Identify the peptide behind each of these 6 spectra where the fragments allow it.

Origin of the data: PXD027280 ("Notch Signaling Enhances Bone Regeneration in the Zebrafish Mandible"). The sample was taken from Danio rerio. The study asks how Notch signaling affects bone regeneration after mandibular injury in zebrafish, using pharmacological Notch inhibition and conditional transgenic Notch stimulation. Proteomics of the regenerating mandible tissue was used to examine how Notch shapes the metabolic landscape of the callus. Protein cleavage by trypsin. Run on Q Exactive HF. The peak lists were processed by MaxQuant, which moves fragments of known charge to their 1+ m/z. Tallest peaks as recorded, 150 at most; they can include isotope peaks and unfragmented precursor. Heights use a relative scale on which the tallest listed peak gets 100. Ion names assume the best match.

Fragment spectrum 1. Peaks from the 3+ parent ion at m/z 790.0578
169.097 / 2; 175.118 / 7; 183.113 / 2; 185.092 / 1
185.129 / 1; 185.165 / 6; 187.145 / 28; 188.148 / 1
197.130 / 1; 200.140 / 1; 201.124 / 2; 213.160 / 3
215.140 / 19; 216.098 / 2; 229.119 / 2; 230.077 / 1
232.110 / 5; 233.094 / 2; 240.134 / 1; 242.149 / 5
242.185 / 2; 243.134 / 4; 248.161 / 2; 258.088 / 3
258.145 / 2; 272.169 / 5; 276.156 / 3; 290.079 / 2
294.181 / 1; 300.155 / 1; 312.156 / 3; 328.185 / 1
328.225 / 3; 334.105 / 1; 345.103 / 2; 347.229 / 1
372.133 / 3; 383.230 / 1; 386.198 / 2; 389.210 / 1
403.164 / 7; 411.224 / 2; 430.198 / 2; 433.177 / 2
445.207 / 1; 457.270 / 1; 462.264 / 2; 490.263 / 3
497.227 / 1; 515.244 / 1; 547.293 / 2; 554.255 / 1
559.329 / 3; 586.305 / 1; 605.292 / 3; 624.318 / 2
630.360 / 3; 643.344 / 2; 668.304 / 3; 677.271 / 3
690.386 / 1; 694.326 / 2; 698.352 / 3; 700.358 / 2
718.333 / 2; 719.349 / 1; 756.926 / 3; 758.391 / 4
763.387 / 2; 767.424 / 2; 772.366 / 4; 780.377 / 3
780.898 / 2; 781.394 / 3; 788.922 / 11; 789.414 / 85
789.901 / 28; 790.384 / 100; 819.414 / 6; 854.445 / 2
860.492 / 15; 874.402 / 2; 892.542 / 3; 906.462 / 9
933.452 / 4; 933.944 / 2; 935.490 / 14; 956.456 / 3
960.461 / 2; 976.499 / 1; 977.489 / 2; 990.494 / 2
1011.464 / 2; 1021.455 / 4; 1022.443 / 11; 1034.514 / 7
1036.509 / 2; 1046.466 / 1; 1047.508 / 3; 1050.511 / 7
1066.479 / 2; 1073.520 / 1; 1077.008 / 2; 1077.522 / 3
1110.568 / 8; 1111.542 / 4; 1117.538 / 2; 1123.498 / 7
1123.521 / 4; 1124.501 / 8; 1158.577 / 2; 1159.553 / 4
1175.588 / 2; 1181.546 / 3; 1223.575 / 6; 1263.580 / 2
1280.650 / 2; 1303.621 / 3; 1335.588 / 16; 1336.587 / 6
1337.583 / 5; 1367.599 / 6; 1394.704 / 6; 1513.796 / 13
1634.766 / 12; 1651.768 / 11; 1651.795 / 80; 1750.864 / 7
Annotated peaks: 389.210 -> y3 +QNK, 559.329 -> y5 +GL, 630.360 -> y6 +A, 767.424 -> y7 +H, 1110.568 -> y11, 1280.650 -> y13 +GL, 1394.704 -> y14 +N, 1651.795 -> y16 +PC[Carbamidomethyl], 1750.864 -> y17 +V, 1077.008 -> y20^2 +LEC[Carbamidomethyl], 215.140 -> b2 +TI, 328.225 -> b3 +L, 457.270 -> b4 +E, 933.452 -> b18^2, 1036.509 -> y10-NH3, 1634.766 -> y16-NH3, 1011.464 -> y19-H2O^2, 197.130 -> b2-H2O, 698.352 -> b6-H2O, 187.145 -> a2, 242.149 -> int. AGL, 372.133 -> int. PC[Carbamidomethyl]N, 403.164 -> int. LEC[Carbamidomethyl], 188.148 -> a2+i
Call: TILEC[Carbamidomethyl]VPC[Carbamidomethyl]NGLGGQTHAGLQNK selected as M+1, near certain, 99%
Molecular formula: C98H163N31O33S2 | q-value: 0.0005 | From protein: Thrombospondin 4a (thbs4a, A0A0R4I9N1)

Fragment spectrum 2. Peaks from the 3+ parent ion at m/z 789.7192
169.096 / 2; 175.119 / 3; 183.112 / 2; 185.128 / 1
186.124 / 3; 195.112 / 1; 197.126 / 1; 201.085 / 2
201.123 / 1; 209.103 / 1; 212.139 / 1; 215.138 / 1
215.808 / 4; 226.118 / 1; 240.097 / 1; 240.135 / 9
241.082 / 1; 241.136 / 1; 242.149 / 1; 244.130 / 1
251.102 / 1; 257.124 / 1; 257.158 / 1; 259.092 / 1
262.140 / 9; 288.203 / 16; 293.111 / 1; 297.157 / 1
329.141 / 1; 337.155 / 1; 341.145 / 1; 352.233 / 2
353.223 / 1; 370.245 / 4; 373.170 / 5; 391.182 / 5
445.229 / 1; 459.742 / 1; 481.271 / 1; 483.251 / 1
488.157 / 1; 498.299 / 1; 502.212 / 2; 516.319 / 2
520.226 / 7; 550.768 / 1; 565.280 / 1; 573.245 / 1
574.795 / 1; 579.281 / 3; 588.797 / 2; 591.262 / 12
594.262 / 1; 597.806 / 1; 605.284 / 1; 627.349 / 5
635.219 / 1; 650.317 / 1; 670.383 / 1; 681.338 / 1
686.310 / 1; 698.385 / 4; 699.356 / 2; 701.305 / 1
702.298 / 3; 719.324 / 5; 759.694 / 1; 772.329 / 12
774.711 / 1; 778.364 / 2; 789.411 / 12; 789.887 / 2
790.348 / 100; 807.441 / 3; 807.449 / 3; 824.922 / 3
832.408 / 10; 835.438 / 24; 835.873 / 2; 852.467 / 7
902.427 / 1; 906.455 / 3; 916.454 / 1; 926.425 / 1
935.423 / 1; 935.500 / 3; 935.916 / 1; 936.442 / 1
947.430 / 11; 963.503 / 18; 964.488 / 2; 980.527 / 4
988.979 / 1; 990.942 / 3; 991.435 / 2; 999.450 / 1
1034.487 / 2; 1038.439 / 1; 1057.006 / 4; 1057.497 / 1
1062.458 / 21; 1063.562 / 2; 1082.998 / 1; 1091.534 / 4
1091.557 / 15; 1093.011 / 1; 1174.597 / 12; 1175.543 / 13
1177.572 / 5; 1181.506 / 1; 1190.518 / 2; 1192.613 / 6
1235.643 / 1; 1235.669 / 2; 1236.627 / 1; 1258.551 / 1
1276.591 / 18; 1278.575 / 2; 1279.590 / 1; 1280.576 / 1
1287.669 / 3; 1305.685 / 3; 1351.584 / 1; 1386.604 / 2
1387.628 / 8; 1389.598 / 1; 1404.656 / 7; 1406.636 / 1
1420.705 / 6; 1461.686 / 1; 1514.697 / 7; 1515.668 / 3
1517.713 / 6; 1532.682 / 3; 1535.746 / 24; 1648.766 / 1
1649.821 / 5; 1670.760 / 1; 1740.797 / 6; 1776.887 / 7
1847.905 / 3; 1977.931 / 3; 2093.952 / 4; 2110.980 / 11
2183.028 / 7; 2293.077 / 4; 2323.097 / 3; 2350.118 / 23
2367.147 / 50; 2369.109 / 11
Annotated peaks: 262.140 -> y2 +DK, 391.182 -> y3 +E, 520.226 -> y4 +E, 591.262 -> y5 +A, 719.324 -> y6 +Q, 832.408 -> y7 +L, 947.430 -> y8 +D, 1062.458 -> y9 +D, 1175.543 -> y10 +L, 1276.591 -> y11 +T, 1404.656 -> y12 +Q, 1532.682 -> y13 +Q, 1740.797 -> y15 +AH, 935.423 -> y16^2 +E, 999.450 -> y17^2 +Q, 2110.980 -> y18 +L, 1091.534 -> y19^2 +A, 186.124 -> b1 +[Carbamidomethyl]-K, 257.158 -> b2 +A, 370.245 -> b3 +L, 498.299 -> b4 +Q, 627.349 -> b5 +E, 698.385 -> b6 +A, 835.438 -> b7 +H, 963.503 -> b8 +Q, 1091.557 -> b9 +Q, 1192.613 -> b10 +T, 1305.685 -> b11 +L, 1420.705 -> b12 +D, 1535.746 -> b13 +D, 824.922 -> b14^2 +L, 1776.887 -> b15 +Q, 1847.905 -> b16 +A, 988.979 -> b17^2 +E, 244.130 -> y2-H2O, 373.170 -> y3-H2O, 502.212 -> y4-H2O, 573.245 -> y5-H2O, 701.305 -> y6-H2O, 702.298 -> y6-NH3, 579.281 -> y10-H2O^2, 1387.628 -> y12-NH3, 1514.697 -> y13-H2O, 1515.668 -> y13-NH3, 926.425 -> y16-H2O^2, 990.942 -> y17-NH3^2, 2093.952 -> y18-NH3, 1082.998 -> y19-NH3^2, 240.135 -> b2-NH3, 352.233 -> b3-H2O, 353.223 -> b3-NH3, 481.271 -> b4-NH3, 1174.597 -> b10-H2O, 1287.669 -> b11-H2O, 1517.713 -> b13-H2O, 670.383 -> a6, 807.449 -> a7, 935.500 -> a8, 1063.562 -> a9, 2367.147 -> precursor, 185.128 -> int. AL, 201.085 -> int. EA, 209.103 -> int. AH, 215.138 -> int. TL, 241.082 -> int. EE-H2O, 242.149 -> int. LQ, 257.124 -> int. QQ, 259.092 -> int. EE, 241.136 -> b2-NH3+i, 935.916 -> y16^2+i, 991.435 -> y17-NH3^2+i
Call: [Carbamidomethyl]-KALQEAHQQTLDDLQAEEDK, toss-up, 55%; or K[Carbamidomethyl]ALQEAHQQTLDDLQAEEDK, long shot, 35%
Same sequence; the site is what is uncertain.

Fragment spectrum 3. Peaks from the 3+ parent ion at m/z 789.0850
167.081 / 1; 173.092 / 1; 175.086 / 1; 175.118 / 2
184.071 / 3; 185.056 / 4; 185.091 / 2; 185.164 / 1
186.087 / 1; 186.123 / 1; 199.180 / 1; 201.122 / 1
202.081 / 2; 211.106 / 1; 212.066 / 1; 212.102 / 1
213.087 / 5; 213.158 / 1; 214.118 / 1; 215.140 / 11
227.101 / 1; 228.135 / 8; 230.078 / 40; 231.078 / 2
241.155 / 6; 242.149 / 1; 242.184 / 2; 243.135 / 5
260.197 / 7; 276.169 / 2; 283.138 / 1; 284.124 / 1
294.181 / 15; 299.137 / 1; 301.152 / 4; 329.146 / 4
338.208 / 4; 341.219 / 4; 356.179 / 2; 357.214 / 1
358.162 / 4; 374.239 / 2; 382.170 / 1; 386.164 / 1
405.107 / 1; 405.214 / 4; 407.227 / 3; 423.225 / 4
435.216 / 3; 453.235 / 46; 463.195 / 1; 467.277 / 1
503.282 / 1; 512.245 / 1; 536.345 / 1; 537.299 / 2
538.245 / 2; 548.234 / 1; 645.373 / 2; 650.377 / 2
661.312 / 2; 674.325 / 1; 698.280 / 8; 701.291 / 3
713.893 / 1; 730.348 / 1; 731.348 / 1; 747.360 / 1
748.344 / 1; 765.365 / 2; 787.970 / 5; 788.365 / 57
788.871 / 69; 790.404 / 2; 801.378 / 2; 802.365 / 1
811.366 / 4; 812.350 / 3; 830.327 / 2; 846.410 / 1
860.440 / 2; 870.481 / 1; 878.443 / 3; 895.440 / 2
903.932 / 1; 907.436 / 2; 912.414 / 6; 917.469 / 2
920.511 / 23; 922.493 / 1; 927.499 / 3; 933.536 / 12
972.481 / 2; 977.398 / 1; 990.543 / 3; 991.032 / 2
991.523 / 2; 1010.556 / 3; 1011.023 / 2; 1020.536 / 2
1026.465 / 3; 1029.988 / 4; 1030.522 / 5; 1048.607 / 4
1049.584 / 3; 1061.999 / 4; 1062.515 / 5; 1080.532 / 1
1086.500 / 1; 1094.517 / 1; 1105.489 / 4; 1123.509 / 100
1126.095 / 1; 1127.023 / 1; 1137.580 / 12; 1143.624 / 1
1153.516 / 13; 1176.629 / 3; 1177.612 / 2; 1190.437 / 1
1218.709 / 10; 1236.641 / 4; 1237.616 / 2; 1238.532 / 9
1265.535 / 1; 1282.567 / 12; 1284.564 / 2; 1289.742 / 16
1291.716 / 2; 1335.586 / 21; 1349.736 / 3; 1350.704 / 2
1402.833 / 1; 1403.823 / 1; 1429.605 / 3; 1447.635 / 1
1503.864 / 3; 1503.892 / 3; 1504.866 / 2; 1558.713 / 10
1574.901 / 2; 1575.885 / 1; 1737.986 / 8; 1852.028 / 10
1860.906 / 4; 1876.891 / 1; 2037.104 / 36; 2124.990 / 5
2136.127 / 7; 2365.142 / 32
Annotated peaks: 260.197 -> y2 +IK, 536.345 -> y4 +YI, 920.511 -> y8, 1048.607 -> y9 +K, 1218.709 -> y11 +GL, 1289.742 -> y12 +A, 645.373 -> y12^2, 1402.833 -> y13 +I, 1503.864 -> y14 +T, 1574.901 -> y15 +A, 1737.986 -> y16 +Y, 1852.028 -> y17 +N, 990.543 -> y18^2 +Q, 2037.104 -> y19 +G, 1126.095 -> y21^2 +N[Deamidated]V, 230.078 -> b2 +NN[Deamidated], 329.146 -> b3 +V, 386.164 -> b4 +G, 242.184 -> y2-H2O, 1010.556 -> y19-NH3^2, 212.066 -> b2-H2O, 202.081 -> a2, 301.152 -> a3, 242.149 -> int. IAG, 357.214 -> int. ATIA, 463.195 -> int. GQNY, 548.234 -> int. PGTEY, 231.078 -> b2+i, 1504.866 -> y14+i
Call: NN[Deamidated]VGQNYATIAGLKPGTEYIIK, likely, 70%; or N[Deamidated]NVGQNYATIAGLKPGTEYIIK, long shot, 25%
Same sequence; the site is what is uncertain.
From protein: Fibronectin (fn1b, A2CEW3)

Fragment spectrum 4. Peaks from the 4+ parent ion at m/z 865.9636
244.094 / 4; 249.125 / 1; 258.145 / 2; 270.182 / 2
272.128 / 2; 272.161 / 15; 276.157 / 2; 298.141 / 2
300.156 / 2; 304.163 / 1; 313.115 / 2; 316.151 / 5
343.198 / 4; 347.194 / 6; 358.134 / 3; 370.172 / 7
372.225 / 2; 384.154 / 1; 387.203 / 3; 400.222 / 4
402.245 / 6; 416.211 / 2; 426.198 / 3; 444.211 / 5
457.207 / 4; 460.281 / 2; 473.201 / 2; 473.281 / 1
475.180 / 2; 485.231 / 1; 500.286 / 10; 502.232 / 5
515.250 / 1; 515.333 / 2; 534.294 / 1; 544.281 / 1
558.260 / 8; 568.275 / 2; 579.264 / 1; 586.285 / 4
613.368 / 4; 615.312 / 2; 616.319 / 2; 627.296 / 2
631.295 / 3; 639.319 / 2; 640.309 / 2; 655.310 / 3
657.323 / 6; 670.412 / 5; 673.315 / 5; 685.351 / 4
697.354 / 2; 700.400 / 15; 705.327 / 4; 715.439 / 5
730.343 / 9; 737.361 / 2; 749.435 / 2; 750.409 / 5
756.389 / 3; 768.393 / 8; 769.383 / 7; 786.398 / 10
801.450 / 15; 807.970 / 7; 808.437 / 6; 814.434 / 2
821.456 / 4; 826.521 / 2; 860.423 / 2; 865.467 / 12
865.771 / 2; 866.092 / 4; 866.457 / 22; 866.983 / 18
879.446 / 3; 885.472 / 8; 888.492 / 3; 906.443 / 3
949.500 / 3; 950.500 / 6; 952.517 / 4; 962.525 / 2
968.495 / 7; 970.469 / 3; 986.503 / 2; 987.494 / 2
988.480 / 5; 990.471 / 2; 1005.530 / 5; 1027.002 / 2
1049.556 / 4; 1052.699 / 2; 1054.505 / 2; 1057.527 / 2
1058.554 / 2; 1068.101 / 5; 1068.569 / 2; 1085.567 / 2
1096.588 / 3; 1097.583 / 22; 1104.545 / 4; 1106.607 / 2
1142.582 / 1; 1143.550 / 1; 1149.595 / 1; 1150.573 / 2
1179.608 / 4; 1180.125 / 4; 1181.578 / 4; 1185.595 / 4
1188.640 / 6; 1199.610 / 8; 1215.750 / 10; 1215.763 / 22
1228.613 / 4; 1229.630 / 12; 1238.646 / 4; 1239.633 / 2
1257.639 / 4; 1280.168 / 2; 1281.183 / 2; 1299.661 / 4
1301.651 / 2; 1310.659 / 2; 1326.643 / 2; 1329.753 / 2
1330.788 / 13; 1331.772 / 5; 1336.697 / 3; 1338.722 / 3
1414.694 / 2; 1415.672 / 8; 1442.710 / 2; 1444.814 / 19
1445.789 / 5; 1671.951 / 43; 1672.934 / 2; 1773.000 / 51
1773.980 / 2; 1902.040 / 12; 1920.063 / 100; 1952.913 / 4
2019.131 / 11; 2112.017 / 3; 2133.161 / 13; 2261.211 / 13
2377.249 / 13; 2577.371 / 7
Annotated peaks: 276.157 -> y2 +EK, 347.194 -> y3 +A, 460.281 -> y4 +I, 670.412 -> y6 +PI, 826.521 -> y7 +R, 1052.699 -> y9 +LL, 1215.750 -> y10 +Y, 1330.788 -> y11 +N[Deamidated], 1444.814 -> y12 +N, 807.970 -> y14^2 +GL, 1671.951 -> y15 +G, 1773.000 -> y16 +T, 1920.063 -> y17 +F, 2019.131 -> y18 +V, 2133.161 -> y19 +N, 2261.211 -> y21 +GA, 1188.640 -> y22^2 +D, 272.161 -> b3 +SIA, 343.198 -> b4 +A, 400.222 -> b5 +G, 673.315 -> b8 +GTD, 786.398 -> b9 +I, 885.472 -> b10 +V, 986.503 -> b11 +T, 1085.567 -> b12 +V, 1257.639 -> b14 +DG, 1442.710 -> b16 +AN, 258.145 -> y2-H2O, 1902.040 -> y17-H2O, 1179.608 -> y22-H2O^2, 1180.125 -> y22-NH3^2, 1229.630 -> y23-NH3^2, 1280.168 -> y24-NH3^2, 655.310 -> b8-H2O, 768.393 -> b9-H2O, 968.495 -> b11-H2O, 1239.633 -> b14-H2O, 1310.659 -> b15-H2O, 372.225 -> a5, 244.094 -> int. DGA, 249.125 -> int. FT, 298.141 -> int. TVD-H2O, 316.151 -> int. TVD, 358.134 -> int. DGAN
Call: SIAAGGTDIVTVDGANVFTGGLNN[Deamidated]YLLRPIIAEK, very likely, 90%; or SIAAGGTDIVTVDGANVFTGGLN[Deamidated]NYLLRPIIAEK, long shot, 5%
Same sequence; the site is what is uncertain.
Molecular formula: C154H250N40O50 | Error: +0.1 ppm | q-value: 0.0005 | From protein: Serotransferrin (tfa, B8JL43)

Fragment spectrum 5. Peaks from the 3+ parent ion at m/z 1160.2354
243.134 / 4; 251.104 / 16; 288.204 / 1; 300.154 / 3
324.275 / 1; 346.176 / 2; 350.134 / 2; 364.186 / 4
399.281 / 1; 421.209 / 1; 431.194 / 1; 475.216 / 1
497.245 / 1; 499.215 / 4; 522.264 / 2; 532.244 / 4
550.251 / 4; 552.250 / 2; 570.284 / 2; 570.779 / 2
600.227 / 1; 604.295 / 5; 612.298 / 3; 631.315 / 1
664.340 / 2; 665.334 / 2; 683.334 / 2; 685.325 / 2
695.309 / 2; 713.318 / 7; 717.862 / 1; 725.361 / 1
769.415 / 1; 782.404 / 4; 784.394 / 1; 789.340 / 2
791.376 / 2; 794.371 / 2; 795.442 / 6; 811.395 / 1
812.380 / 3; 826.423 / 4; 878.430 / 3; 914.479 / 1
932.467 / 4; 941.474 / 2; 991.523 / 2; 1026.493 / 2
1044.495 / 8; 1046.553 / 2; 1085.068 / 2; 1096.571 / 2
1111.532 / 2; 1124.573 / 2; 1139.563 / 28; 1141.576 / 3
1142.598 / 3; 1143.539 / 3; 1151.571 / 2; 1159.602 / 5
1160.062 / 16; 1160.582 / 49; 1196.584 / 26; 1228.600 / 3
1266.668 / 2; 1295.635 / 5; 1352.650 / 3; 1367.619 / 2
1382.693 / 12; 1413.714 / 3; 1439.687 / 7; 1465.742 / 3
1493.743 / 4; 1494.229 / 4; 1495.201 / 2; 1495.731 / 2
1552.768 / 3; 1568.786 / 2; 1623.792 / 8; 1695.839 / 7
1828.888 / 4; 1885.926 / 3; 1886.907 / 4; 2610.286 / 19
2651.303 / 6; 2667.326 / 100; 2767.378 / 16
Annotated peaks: 288.204 -> y2 +LR, 769.415 -> y6, 1139.563 -> y10, 570.284 -> y10^2, 1295.635 -> y12 +GV, 1382.693 -> y13 +S, 1885.926 -> y17, 1085.068 -> y20^2 +IAV, 2667.326 -> y25, 1493.743 -> y28^2 +GYV, 251.104 -> b2 +SY, 364.186 -> b3 +I, 550.251 -> b5 +EG, 713.318 -> b6 +Y, 812.380 -> b7 +V, 683.334 -> y13-NH3^2, 346.176 -> b3-H2O, 475.216 -> b4-H2O, 532.244 -> b5-H2O, 695.309 -> b6-H2O, 794.371 -> b7-H2O, 685.325 -> a6, 784.394 -> a7, 243.134 -> int. IE, 300.154 -> int. IEG, 350.134 -> int. EGY, 499.215 -> int. PSQAD, 612.298 -> int. PSQADI
Call: SYIEGYVPSQADIAVFD[Carbamidomethyl]ALSGVPSADLC[Carbamidomethyl]HALR, long shot, 35%; or SYIEGYVPSQAD[Carbamidomethyl]IAVFDALSGVPSADLC[Carbamidomethyl]HALR, long shot, 15%; or SYIEGYVPSQADIAVFDALSGVPSAD[Carbamidomethyl]LC[Carbamidomethyl]HALR, long shot, 10%; or SYIEGYVPSQADIAVFDALSGVPSADLC[Carbamidomethyl]H[Carbamidomethyl]ALR, long shot, 5%
Same sequence; the site is what is uncertain.

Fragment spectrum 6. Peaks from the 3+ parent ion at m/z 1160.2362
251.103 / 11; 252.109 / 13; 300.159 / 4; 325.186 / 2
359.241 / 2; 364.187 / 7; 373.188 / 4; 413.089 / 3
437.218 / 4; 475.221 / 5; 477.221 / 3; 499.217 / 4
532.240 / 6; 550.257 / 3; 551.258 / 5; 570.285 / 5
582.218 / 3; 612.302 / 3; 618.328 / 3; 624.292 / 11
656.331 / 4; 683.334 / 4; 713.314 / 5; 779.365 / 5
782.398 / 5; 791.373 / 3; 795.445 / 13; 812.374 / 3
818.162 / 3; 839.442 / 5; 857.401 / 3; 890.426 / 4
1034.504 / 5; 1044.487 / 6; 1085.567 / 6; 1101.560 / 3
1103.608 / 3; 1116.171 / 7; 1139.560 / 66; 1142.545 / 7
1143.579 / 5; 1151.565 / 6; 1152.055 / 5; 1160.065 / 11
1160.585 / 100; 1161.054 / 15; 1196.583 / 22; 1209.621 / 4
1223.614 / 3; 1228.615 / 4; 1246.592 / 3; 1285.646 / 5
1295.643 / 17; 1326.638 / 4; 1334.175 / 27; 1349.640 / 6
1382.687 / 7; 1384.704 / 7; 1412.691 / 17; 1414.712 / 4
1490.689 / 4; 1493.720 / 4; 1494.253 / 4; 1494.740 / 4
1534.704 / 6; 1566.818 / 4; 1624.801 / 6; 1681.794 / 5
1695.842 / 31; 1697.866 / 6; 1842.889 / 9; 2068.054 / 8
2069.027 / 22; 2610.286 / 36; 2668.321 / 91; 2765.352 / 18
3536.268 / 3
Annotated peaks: 359.241 -> y3 +ALR, 656.331 -> y5 +C[Carbamidomethyl]H, 1139.560 -> y10, 570.285 -> y10^2, 1295.643 -> y12 +GV, 1382.687 -> y13 +S, 1566.818 -> y15 +AL, 1285.646 -> y24^2, 1334.175 -> y25^2 +P, 1493.720 -> y28^2 +GYV, 251.103 -> b2 +SY, 364.187 -> b3 +I, 550.257 -> b5 +EG, 713.314 -> b6 +Y, 812.374 -> b7 +V, 683.334 -> y13-NH3^2, 475.221 -> b4-H2O, 532.240 -> b5-H2O, 1534.704 -> b14-NH3
Call: SYIEGYVPSQAD[Carbamidomethyl]IAVFDALSGVPSADLC[Carbamidomethyl]HALR, long shot, 25%; or SYIEGYVPSQADIAVFD[Carbamidomethyl]ALSGVPSADLC[Carbamidomethyl]HALR, long shot, 10%
Same sequence; the site is what is uncertain.